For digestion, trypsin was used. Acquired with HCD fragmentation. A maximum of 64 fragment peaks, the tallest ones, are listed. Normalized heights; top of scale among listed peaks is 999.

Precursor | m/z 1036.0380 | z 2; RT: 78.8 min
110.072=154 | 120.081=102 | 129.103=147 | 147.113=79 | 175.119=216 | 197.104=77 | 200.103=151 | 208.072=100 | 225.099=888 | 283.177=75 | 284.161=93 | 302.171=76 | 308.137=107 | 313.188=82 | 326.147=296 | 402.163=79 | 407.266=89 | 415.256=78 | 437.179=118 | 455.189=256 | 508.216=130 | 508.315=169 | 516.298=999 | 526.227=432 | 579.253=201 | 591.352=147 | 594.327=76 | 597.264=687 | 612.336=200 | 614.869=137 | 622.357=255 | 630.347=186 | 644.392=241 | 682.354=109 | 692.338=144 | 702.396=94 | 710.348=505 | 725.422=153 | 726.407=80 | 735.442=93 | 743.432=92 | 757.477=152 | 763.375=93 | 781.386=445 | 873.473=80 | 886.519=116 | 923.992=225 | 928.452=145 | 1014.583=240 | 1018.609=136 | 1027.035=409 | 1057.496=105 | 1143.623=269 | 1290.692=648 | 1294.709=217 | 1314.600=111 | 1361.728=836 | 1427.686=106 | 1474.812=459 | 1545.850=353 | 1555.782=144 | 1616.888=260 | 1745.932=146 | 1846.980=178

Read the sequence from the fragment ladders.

Precursor: m/z 1036.0380; charge: 2+; neutral mass: 2070.061 Da.

In the y series, reading runs from the C-terminus and begins at water plus a proton (19.018):
y1 175.119: +156.101 = R
y ion 516.298: +341.179 = an unread stretch
y ion 644.392: +128.094 = K
y ion 757.477: +113.085 = L/I
y ion 886.519: +129.042 = E
y ion 1014.583: +128.064 = Q
y ion 1143.623: +129.040 = E
y ion 1290.692: +147.069 = F
y ion 1361.728: +71.036 = A
y ion 1474.812: +113.084 = L/I
y ion 1545.850: +71.038 = A
y ion 1616.888: +71.038 = A
y ion 1745.932: +129.044 = E
y ion 1846.980: +101.048 = T
Remaining mass between the last y ion and MH+: 224.09 = maybe H + S; order not shown

b series read N-terminus first; origin at a proton (1.007):
b2 225.099: +224.092 = maybe H + S; order not shown
b3 326.147: +101.048 = T
b4 455.189: +129.042 = E
b5 526.227: +71.038 = A
b6 597.264: +71.037 = A
b7 710.348: +113.084 = L/I
b8 781.386: +71.038 = A
b9 928.452: +147.066 = F
b10 1057.496: +129.044 = E
b12 1314.600: +257.104 = maybe A + W, or E + Q; order not shown
b13 1427.686: +113.086 = L/I
b14 1555.782: +128.096 = K

Result: [224.092]TEAALAFEQELK[341.179]R, incomplete where a mass is shown. Leu and Ile weigh the same, so both are written L.

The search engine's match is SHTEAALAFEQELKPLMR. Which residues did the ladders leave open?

The gap of 224.092 is SH, calculated 224.091.
The gap of 341.179 is PLM, calculated 341.177.
Whole peptide: calculated 2070.057 Da, measured 2070.061.

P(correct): 99%
Fragment annotation:
y(1)+	175.119
y(4)+	516.298
y(5)+	644.392
y(6)+	757.477
y(7)+	886.519
y(8)+	1014.583
y(9)+	1143.623
y(10)+	1290.692
y(11)+	1361.728
y(12)+	1474.812
y(13)+	1545.850
y(14)+	1616.888
y(15)+	1745.932
y(15)++	873.473
y(16)+	1846.980
y(16)++	923.992
b(2)+	225.099
b(3)+	326.147
b(4)+	455.189
b(5)+	526.227
b(6)+	597.264
b(7)+	710.348
b(8)+	781.386
b(9)+	928.452
b(10)+	1057.496
b(12)+	1314.600
b(13)+	1427.686
b(14)+	1555.782
b(3)-H2O+	308.137
b(4)-H2O+	437.179
b(5)-H2O+	508.216
b(6)-H2O+	579.253
b(7)-H2O+	692.338
b(8)-H2O+	763.375
a(2)+	197.104
a(7)+	682.354
precursor-H2O++	1027.035
imm H	110.072
imm F	120.081